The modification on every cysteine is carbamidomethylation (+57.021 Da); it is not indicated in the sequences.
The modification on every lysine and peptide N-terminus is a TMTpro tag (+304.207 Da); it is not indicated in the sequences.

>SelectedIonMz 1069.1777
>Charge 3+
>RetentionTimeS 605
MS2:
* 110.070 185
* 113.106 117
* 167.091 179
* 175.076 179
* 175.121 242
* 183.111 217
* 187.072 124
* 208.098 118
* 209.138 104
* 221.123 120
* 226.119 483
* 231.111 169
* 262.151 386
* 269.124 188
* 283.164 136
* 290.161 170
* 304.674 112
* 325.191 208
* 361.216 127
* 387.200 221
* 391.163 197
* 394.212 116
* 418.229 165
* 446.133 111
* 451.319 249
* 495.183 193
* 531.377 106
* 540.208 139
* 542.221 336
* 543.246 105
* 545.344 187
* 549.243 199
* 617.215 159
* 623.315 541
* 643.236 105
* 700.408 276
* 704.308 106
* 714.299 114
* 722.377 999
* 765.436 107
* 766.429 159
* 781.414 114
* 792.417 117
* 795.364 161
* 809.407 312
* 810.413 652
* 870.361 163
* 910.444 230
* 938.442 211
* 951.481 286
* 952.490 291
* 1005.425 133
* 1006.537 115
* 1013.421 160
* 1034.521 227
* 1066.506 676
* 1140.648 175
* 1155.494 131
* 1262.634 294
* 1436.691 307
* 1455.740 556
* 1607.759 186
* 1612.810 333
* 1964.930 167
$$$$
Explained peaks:
mz,ion
175.12,y1
262.15,y2
361.22,y3
391.16,QFD internal
545.34,y5
623.32,b3
722.38,b4
765.44,y7
781.41,a5
809.41,b5
951.48,y9
952.49,y9 isotope
1034.52,b7
1066.51,y10
1262.63,b9
1436.69,y13-H2O
1612.81,y15
Interpretation: GCTVSPQVEDSEGTIQFDGEGYALVSR (very strong)
Mods: only the fixed ones
Chemical formula: C130[13C]7H214N34[15N]2O50S
Theoretical neutral mass: 3204.5206 Da
Error: -2.9 ppm
Share of listed intensity explained: 39%
Backbone bonds with an ion: 13 of 26
Protein match: Laminin subunit alpha-2 (LAMA2, P24043)
Organism: Homo sapiens
Neutral mass: 3204.511 Da

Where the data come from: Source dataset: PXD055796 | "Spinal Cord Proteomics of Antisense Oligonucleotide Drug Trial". The sample material stems from Homo sapiens. Post-mortem spinal cord tissue from C9orf72 ALS patients treated with the antisense oligonucleotide BIIB078, untreated C9orf72 ALS cases and controls was profiled by global proteomics to assess target engagement and proteome changes. Samples were TMT-multiplexed in two batches, each fractionated offline by high-pH reversed-phase chromatography. Recorded for this sample: run type: fraction series; material: spinal cord tissue; extract: high-pH reversed-phase peptide fraction; fraction: 49. The peptides come from proteins digested with trypsin. Run on Orbitrap Astral, fragmented with HCD.